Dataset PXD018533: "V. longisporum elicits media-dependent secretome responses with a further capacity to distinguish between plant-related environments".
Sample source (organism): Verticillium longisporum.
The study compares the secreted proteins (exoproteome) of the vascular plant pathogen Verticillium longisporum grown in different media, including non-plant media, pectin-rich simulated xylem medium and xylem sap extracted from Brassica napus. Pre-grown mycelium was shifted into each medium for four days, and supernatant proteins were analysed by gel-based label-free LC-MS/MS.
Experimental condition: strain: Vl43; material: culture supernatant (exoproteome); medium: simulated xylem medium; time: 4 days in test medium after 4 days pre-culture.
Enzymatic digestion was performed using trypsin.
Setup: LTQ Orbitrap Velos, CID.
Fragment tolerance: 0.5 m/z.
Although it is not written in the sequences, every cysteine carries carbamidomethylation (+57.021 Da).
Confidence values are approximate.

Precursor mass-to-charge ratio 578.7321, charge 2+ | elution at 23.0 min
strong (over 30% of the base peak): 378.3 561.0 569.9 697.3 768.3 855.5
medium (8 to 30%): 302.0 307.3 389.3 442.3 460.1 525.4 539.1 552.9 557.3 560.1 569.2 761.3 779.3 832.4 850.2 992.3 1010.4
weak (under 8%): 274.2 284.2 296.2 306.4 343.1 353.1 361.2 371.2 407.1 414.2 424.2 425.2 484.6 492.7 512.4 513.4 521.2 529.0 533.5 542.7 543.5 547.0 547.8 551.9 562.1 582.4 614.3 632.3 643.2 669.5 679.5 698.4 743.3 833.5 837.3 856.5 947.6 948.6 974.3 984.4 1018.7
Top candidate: N[Deamidated]GESADGFACK, high
Formula: C46H69N13O20S | Error: -0.5 ppm | Bond coverage: 9 of 10 | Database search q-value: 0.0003 | Precursor neutral mass: 1155.450 Da
Fragment assignments: p-18(2+) (569.9), y6 (697.3), y8 (855.5), y3 (378.3), y7 (768.3), y2 (307.3), b5 (460.1), b5-18 (442.3), b8 (779.3), b6-18 (557.3), y4 (525.4), b3 (302.0), b8-18 (761.3), b10 (1010.4), b10-18 (992.3), b9-18 (832.4), b4 (389.3), b9 (850.2), b4-18 (371.2), b7-18 (614.3), y6 13C (698.4), y8 13C (856.5), b7 (632.3), b3-18 (284.2), y8-18 (837.3), y5 (582.4), a3 (274.2), y6-18 (679.5), y9 (984.4)